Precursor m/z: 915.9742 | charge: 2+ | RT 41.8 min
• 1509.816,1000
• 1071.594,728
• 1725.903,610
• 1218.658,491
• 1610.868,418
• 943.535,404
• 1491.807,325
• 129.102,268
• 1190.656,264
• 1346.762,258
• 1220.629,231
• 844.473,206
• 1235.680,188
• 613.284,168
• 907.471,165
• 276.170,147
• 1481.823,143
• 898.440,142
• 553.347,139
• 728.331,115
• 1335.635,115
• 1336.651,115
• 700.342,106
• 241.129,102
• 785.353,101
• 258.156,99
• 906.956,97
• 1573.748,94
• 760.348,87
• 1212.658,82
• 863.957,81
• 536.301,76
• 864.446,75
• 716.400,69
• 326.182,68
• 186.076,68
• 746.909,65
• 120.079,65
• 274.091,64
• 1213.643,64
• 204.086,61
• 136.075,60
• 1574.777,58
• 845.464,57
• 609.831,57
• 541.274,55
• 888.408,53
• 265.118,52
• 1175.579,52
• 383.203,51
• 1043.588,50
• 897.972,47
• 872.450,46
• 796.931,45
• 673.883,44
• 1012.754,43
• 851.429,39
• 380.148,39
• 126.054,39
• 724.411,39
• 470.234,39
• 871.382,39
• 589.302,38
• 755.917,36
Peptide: TRPVVYQVQFKYTDS
Probability correct: 0.99
Elemental formula: C84H127N21O25 | Monoisotopic mass: 1829.9312 Da | Precursor error: +1.4 ppm | Matched intensity: 68% | Bond coverage: 11 of 14 | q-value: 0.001 | Source protein: Interferon gamma receptor 2 (IFNGR2, P38484) | Protein positions: 58-72 | Measured neutral mass: 1829.934 Da
Annotated peaks:
ion	m/z
immonium F	120.08
immonium Y	136.08
b2-NH3	241.13
b2	258.16
int YT	265.12
int FK	276.17
int YTD	380.15
b9^2	536.30
b5	553.35
b10^2	609.83
y5	613.28
b11^2	673.88
b6	716.40
b12-NH3^2	746.91
y6	760.35
b13-H2O^2	796.93
b7	844.47
y7-NH3	871.38
y7	888.41
precursor-H2O^2	906.96
precursor-NH3^2	907.47
b8	943.54
b9	1071.59
b10	1218.66
b11	1346.76
a12	1481.82
b12-H2O	1491.81
b12	1509.82
b13	1610.87
b14	1725.90

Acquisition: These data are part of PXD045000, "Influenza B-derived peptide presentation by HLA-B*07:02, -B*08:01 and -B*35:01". The sample material stems from Homo sapiens. Sample details: strain: C1R.B*07:02; material: B-lymphoblastoid cells; genotype: transfected with HLA-B*07:02; treatment: uninfected; extract: HLA class I peptides immunopurified with W6/32 antibody; fraction: pool 7. Protease treatment was omitted before the peptides were measured. The measurements were made on Q Exactive.